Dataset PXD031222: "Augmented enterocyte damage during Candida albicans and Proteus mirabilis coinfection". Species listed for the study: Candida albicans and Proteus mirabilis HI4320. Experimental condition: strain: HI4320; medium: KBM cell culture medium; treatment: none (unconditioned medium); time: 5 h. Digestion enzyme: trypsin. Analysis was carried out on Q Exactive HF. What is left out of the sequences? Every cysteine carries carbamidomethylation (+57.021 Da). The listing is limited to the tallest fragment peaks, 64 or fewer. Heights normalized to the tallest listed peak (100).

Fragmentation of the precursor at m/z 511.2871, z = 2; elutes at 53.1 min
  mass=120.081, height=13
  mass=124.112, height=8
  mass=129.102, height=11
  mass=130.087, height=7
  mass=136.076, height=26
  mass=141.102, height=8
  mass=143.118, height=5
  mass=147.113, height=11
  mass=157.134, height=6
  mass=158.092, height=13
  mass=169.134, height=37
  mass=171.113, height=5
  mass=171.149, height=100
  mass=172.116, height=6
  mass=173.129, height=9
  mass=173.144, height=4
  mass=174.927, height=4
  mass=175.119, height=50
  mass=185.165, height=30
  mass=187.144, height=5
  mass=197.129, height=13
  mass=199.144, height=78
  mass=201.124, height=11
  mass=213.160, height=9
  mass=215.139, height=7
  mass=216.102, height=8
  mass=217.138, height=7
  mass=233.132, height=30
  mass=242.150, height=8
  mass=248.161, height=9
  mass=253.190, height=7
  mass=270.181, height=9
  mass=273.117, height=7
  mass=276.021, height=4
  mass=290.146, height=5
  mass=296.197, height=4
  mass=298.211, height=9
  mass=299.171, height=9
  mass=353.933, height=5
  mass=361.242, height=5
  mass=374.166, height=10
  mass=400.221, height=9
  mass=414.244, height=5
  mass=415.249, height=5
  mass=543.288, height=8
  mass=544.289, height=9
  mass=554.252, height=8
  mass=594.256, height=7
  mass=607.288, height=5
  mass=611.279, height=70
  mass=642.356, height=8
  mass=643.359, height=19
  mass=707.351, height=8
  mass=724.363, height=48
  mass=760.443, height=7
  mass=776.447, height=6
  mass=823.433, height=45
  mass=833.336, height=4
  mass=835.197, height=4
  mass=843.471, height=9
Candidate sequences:
1. VVVIGYTDR (prob. 0.99)
PTMs: none
Elemental formula: C46H76N12O14
Calculated monoisotopic mass: 1020.5604 Da
Explained intensity: 60%
Backbone bonds with an ion: 6 of 8
Protein: Outer membrane protein A (ompA, B4EVD6)
Residues: 271-279
Residues the ladder does not order: Y6-T7
Marked peaks: imm. Y 136.076; internal-IG-CO 143.118; y1-NH3+ 158.092; internal-IG 171.113; a2+ 171.149; y1+ 175.119; internal-VI-CO 185.165; b2+ 199.144; internal-VI 213.160; internal-VIG 270.181; y2-NH3+ 273.117; y2+ 290.146; b3+ 298.211; y3-NH3+ 374.166; y4+ 554.252; y5-NH3+ 594.256; y5+ 611.279; y6+ 724.363; y7+ 823.433